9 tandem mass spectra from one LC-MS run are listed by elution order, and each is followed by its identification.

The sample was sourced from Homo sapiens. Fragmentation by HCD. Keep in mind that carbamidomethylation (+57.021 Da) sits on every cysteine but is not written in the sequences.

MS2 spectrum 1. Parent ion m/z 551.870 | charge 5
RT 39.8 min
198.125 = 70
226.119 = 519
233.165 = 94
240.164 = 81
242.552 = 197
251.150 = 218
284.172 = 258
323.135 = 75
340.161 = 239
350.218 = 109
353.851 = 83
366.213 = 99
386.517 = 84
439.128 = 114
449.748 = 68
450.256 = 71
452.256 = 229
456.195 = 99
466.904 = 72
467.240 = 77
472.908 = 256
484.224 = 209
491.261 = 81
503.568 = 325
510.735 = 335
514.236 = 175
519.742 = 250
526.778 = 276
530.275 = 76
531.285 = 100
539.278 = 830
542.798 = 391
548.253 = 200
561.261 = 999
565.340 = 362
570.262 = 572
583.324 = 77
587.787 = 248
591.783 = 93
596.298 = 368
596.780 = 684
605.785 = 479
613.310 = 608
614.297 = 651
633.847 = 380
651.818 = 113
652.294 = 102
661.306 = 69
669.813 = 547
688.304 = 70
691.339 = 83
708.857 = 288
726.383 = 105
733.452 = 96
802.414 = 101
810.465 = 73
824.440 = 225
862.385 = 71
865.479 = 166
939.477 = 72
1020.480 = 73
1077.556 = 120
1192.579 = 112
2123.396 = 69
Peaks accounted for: 284.172 = y2 +HK; 865.479 = y7; 1077.556 = y9 +PD; 539.278 = y9++; 596.298 = y10++ +N; 708.857 = y12++ +PQ; 472.908 = y12+++; 456.195 = b4; 484.224 = b9++; 519.742 = b10++ +A; 570.262 = b11++ +T; 605.785 = b12++ +A; 669.813 = b13++ +Q; 530.275 = y9-H2O++; 587.787 = y10-NH3++; 651.818 = y11-NH3++; 510.735 = b10-H2O++; 561.261 = b11-H2O++; 596.780 = b12-H2O++; 661.306 = b13-NH3++; 198.125 = QP-CO internal; 226.119 = QP internal; 251.150 = IH internal; 340.161 = PQN internal; 350.218 = HVI internal
Interpretation: GNFHVSTHSATAQPQNPDMTHVIHK as its M+1 isotope [0.90]

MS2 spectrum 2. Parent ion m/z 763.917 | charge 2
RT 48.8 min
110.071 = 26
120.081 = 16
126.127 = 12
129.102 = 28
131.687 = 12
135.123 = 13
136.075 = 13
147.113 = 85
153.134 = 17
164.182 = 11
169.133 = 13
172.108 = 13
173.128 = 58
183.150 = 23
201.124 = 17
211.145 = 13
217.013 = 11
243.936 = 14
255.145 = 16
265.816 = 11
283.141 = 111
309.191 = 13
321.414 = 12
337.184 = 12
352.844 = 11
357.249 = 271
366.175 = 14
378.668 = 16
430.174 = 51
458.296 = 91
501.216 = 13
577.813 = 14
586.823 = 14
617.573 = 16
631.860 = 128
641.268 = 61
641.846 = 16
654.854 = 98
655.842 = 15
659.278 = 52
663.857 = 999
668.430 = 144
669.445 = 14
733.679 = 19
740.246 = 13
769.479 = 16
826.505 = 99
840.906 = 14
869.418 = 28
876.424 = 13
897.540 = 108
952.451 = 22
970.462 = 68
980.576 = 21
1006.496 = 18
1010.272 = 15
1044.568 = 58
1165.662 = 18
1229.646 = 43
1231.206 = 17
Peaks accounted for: 147.113 = y1 +K; 357.249 = y3 +PL; 458.296 = y4 +T; 668.430 = y6 +PI; 769.479 = y7 +T; 826.505 = y8 +G; 897.540 = y9 +A; 1044.568 = y10 +M[Oxidation]; 586.823 = y11++ +Q; 1229.646 = y12 +G; 663.857 = y13++ +P; 201.124 = b2 +SL; 129.102 = y1-H2O; 980.576 = y10-CH4SO; 577.813 = y11-H2O++; 1165.662 = y12-CH4SO; 631.860 = y13-CH4SO++; 654.854 = y13-H2O++; 337.184 = b4-H2O; 173.128 = a2; 183.150 = LP-CO internal; 211.145 = LP internal; 283.141 = PGQ internal; 430.174 = PGQM[Oxidation] internal
Interpretation: SLPGQM[Oxidation]AGTPITPLK [0.99]

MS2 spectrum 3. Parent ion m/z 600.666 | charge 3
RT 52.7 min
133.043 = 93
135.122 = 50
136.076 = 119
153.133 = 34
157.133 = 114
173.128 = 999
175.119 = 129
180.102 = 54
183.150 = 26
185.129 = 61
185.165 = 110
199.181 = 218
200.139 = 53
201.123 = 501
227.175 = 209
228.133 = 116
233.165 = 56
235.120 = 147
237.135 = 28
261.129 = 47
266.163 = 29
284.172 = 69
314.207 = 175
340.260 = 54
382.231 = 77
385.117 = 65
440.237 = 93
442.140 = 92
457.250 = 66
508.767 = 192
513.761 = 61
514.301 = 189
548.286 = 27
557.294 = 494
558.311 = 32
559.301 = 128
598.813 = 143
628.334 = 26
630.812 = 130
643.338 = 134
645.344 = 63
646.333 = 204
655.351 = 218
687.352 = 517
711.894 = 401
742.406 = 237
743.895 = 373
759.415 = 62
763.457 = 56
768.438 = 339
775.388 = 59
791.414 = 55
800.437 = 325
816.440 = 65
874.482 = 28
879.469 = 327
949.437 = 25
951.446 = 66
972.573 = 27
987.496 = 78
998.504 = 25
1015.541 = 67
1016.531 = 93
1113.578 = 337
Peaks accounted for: 175.119 = y1 +R; 514.301 = y4 +PLE; 643.338 = y5 +E; 742.406 = y6 +V; 879.469 = y7 +H; 440.237 = y7++; 1016.531 = y8 +H; 508.767 = y8++; 1113.578 = y9 +P; 557.294 = y9++; 630.812 = y10++ +M[Oxidation]; 687.352 = y11++ +L; 743.895 = y12++ +I; 800.437 = y13++ +I; 201.123 = b2 +SL; 314.207 = b3 +I; 548.286 = y9-H2O++; 598.813 = y10-CH4SO++; 655.351 = y11-CH4SO++; 711.894 = y12-CH4SO++; 768.438 = y13-CH4SO++; 173.128 = a2; 199.181 = LI-CO internal; 227.175 = LI internal; 235.120 = PH internal; 237.135 = HV internal; 340.260 = LII internal
Interpretation: SLIILM[Oxidation]PHHVEPLER [0.99]

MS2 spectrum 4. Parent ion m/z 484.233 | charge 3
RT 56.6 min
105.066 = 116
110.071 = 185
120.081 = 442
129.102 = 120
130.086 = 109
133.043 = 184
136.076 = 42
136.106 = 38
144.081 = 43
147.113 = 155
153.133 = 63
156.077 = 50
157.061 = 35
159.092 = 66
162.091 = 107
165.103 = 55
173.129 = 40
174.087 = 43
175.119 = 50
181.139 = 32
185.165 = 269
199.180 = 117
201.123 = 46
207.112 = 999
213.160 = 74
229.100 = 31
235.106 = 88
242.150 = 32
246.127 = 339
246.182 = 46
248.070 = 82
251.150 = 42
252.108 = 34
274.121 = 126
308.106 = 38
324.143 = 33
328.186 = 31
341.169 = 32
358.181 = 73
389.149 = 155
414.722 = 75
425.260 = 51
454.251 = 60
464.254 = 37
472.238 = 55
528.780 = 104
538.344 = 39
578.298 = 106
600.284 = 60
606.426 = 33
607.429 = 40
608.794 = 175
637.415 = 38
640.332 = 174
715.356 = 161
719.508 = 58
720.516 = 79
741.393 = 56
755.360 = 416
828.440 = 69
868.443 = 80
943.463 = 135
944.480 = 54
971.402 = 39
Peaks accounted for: 147.113 = y1 +K; 246.182 = y2 +V; 464.254 = y4 +MS; 578.298 = y5 +N; 715.356 = y6 +H; 358.181 = y6++; 828.440 = y7 +I; 414.722 = y7++; 943.463 = y8 +D; 472.238 = y8++; 528.780 = y9++ +L; 608.794 = y10++ +C; 235.106 = b2 +SF; 129.102 = y1-H2O; 130.086 = y1-NH3; 600.284 = y10-NH3++; 207.112 = a2; 246.127 = CL-CO internal; 251.150 = IH internal; 252.108 = HN internal; 274.121 = CL internal; 308.106 = FC internal; 389.149 = CLD internal; 110.071 = imm H; 120.081 = imm F; 133.043 = imm C(cam)
Interpretation: SFCLDIHNMSVK [0.99]

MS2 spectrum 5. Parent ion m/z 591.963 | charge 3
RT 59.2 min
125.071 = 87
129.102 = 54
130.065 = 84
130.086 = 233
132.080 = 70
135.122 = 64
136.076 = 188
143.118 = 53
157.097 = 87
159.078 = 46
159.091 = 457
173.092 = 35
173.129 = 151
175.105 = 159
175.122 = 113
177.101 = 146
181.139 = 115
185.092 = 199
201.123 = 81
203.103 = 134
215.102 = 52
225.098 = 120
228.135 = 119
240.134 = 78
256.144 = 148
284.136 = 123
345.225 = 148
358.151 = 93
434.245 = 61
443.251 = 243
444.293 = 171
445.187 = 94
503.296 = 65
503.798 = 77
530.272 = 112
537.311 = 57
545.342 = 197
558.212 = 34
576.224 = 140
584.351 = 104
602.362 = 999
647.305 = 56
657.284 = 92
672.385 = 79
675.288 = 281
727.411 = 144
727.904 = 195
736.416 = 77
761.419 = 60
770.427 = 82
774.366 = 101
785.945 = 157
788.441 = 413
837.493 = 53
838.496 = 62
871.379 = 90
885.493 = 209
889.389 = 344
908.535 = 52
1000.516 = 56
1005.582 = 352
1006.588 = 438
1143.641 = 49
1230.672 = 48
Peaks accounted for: 175.122 = y1 +R; 345.225 = y3 +VA; 444.293 = y4 +V; 545.342 = y5 +T; 602.362 = y6 +G; 788.441 = y7 +W; 885.493 = y8 +P; 443.251 = y8++; 1000.516 = y9 +D; 358.151 = b3 +YGH; 445.187 = b4 +S; 576.224 = b5 +M; 675.288 = b6 +V; 774.366 = b7 +V; 889.389 = b8 +D; 584.351 = y6-H2O; 770.427 = y7-H2O; 434.245 = y8-H2O++; 558.212 = b5-H2O; 657.284 = b6-H2O; 871.379 = b8-H2O; 159.078 = GT internal; 173.129 = TV-CO internal; 201.123 = TV internal; 215.102 = VD internal; 225.098 = HS internal; 136.076 = imm Y; 159.091 = imm W
Interpretation: YGHSMVVDPWGTVVAR [0.99]

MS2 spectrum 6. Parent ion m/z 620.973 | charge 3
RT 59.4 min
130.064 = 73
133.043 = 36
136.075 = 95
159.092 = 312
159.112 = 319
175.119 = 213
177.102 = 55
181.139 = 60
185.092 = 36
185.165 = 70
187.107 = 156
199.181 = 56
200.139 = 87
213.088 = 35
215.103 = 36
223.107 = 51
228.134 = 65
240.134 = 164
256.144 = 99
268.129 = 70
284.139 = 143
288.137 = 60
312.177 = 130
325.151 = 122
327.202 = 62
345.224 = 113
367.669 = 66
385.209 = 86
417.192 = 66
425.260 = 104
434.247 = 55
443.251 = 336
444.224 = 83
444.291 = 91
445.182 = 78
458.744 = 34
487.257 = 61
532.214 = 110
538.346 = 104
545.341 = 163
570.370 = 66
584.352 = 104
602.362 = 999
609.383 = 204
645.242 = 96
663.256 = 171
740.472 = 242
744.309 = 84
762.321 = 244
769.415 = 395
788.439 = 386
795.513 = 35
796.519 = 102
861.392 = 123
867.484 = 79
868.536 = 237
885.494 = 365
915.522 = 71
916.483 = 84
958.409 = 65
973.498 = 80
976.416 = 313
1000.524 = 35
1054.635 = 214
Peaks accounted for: 175.119 = y1 +R; 345.224 = y3 +VA; 444.291 = y4 +V; 545.341 = y5 +T; 602.362 = y6 +G; 788.439 = y7 +W; 885.494 = y8 +P; 443.251 = y8++; 1000.524 = y9 +D; 445.182 = b4; 532.214 = b5 +S; 663.256 = b6 +M; 762.321 = b7 +V; 861.392 = b8 +V; 976.416 = b9 +D; 584.352 = y6-H2O; 867.484 = y8-H2O; 434.247 = y8-H2O++; 645.242 = b6-H2O; 744.309 = b7-H2O; 958.409 = b9-H2O; 223.107 = a2; 185.092 = DP-CO internal; 187.107 = VD-CO internal; 213.088 = DP internal; 215.103 = VD internal; 256.144 = PW-CO internal; 284.139 = PW internal; 444.224 = WGTV internal; 136.075 = imm Y; 159.092 = imm W
Interpretation: SYGHSMVVDPWGTVVAR [0.99]

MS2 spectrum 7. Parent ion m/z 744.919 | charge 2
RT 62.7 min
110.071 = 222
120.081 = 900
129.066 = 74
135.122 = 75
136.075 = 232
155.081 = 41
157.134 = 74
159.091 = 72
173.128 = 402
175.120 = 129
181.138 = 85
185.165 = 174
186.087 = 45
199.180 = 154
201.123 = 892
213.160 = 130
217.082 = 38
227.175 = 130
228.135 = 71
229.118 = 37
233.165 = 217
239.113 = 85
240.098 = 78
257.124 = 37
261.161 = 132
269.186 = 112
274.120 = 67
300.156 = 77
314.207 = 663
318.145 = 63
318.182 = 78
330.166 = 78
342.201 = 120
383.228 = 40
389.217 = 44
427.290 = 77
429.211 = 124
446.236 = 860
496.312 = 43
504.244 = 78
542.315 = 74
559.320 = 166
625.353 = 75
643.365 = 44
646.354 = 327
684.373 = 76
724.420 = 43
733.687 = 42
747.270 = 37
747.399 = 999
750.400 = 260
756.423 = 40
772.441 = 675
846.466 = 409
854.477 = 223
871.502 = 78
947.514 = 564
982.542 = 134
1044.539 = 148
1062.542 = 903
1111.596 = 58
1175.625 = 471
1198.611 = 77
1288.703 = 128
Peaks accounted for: 175.120 = y1 +R; 446.236 = y4 +PSS; 559.320 = y5 +I; 646.354 = y6 +S; 747.399 = y7 +T; 846.466 = y8 +V; 947.514 = y9 +T; 1062.542 = y10 +D; 1175.625 = y11 +L; 1288.703 = y12 +L; 201.123 = b2 +SL; 314.207 = b3 +L; 427.290 = b4 +L; 542.315 = b5 +D; 643.365 = b6 +T; 429.211 = y4-NH3; 1044.539 = y10-H2O; 625.353 = b6-H2O; 724.420 = b7-H2O; 173.128 = a2; 199.180 = LL-CO internal; 217.082 = DT internal; 227.175 = LL internal; 229.118 = LD internal; 330.166 = LDT internal; 342.201 = LLD internal
Interpretation: SLLLDTVTSIPSSR [0.99]

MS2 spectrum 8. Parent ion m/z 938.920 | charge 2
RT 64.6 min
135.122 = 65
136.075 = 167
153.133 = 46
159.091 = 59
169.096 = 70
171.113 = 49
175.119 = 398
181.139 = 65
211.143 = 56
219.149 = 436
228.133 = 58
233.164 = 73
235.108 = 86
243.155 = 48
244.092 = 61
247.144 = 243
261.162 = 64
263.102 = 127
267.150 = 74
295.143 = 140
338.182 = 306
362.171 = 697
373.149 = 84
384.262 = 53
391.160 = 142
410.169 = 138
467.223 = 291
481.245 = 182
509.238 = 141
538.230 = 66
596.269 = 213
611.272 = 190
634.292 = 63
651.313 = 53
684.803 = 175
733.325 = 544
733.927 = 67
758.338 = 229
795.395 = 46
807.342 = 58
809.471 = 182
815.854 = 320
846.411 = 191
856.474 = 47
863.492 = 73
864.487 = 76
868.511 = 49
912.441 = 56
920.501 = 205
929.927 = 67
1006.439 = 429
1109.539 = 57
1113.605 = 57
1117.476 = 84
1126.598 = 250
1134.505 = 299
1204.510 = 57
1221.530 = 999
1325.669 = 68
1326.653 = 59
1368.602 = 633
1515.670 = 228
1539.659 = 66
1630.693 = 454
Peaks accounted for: 175.119 = y1 +R; 338.182 = y2 +Y; 467.223 = y3 +E; 596.269 = y4 +E; 733.325 = y5 +H; 846.411 = y6 +L; 1006.439 = y7 +C; 1134.505 = y8 +Q; 1221.530 = y9 +S; 611.272 = y9++; 1368.602 = y10 +F; 684.803 = y10++; 1515.670 = y11 +F; 758.338 = y11++; 1630.693 = y12 +D; 815.854 = y12++; 247.144 = b2 +FV; 362.171 = b3 +D; 509.238 = b4 +F; 1539.659 = b12; 1117.476 = y8-NH3; 1204.510 = y9-NH3; 807.342 = y12-NH3++; 219.149 = a2; 481.245 = a4; 235.108 = FS internal; 263.102 = DF internal; 267.150 = FF-CO internal; 295.143 = FF internal; 410.169 = DFF internal; 136.075 = imm Y
Interpretation: FVDFFSQCLHEEYR [0.99]

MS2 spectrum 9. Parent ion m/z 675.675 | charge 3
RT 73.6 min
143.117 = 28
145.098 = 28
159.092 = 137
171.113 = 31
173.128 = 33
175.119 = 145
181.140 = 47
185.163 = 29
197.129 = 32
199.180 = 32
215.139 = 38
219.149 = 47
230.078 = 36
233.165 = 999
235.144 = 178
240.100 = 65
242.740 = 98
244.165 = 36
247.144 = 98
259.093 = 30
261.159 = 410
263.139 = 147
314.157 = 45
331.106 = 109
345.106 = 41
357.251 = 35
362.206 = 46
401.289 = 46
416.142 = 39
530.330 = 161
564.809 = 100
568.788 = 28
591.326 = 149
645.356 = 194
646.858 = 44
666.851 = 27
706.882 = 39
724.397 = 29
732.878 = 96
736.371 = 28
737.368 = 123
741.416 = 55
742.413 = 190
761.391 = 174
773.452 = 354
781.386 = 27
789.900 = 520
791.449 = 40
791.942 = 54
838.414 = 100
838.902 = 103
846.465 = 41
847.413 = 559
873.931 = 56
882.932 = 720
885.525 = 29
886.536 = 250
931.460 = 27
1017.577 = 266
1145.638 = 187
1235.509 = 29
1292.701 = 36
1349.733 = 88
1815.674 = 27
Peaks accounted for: 175.119 = y1 +R; 401.289 = y3 +LL; 530.330 = y4 +E; 645.356 = y5 +D; 773.452 = y6 +K; 886.536 = y7 +I; 1017.577 = y8 +M; 1145.638 = y9 +Q; 1292.701 = y10 +F; 646.858 = y10++; 1349.733 = y11 +G; 732.878 = y12++ +D; 761.391 = y13++ +G; 789.900 = y14++ +G; 847.413 = y15++ +N[Deamidated]; 882.932 = y16++ +A; 261.159 = b2 +FL; 564.809 = y9-NH3++; 666.851 = y11-NH3++; 781.386 = y14-NH3++; 838.414 = y15-H2O++; 838.902 = y15-NH3++; 873.931 = y16-H2O++; 233.165 = a2; 230.078 = N[Deamidated]GG internal; 345.106 = N[Deamidated]GGD internal
Interpretation: FLAN[Deamidated]GGDGFQMIKDELLR [0.99]